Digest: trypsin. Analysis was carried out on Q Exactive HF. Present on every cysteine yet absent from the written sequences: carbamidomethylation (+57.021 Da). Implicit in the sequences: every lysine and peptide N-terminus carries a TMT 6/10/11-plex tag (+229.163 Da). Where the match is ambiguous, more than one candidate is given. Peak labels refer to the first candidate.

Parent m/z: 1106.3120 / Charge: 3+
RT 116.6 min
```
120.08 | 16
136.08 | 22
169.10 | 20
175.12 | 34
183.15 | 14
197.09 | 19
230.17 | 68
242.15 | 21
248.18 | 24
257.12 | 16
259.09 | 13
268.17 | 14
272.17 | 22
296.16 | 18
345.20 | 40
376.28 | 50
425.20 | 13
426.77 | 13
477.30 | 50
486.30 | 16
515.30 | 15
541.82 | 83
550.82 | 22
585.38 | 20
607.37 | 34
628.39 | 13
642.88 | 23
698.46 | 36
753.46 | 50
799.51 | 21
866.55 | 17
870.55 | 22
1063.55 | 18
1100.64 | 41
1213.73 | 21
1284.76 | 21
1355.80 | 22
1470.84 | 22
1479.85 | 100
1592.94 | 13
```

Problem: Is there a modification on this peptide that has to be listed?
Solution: The answer is no.

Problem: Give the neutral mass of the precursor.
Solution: 3315.914 Da, obtained as 3 × (m/z − 1.00728).

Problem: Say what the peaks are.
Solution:
| m/z | ion |
|---|---|
| 175.12 | y1 |
| 272.17 | y2 |
| 753.46 | y7 |
| 866.55 | y8 |
| 1479.85 | y14 |
| 1592.94 | y15 |
| 585.38 | b3 |
| 698.46 | b4 |
| 799.51 | b5 |
| 870.55 | b6 |
| 1100.64 | b8 |
| 1213.73 | b9 |
| 1284.76 | b10 |
| 1355.80 | b11 |
| 242.15 | internal-LQ |
| 257.12 | internal-QQ |
| 230.17 | intact tag |

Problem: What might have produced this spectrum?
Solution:
1. ELLLTATELAALQQIPTSQTVLPLASLPR, probability 99%

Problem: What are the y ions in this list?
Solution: y1, y2, y7, y8, y14 and y15.

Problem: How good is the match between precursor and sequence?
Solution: With a calculated m/z of 1106.3146, the error comes to -2.4 ppm.

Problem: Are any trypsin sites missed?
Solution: Missed cleavages: none.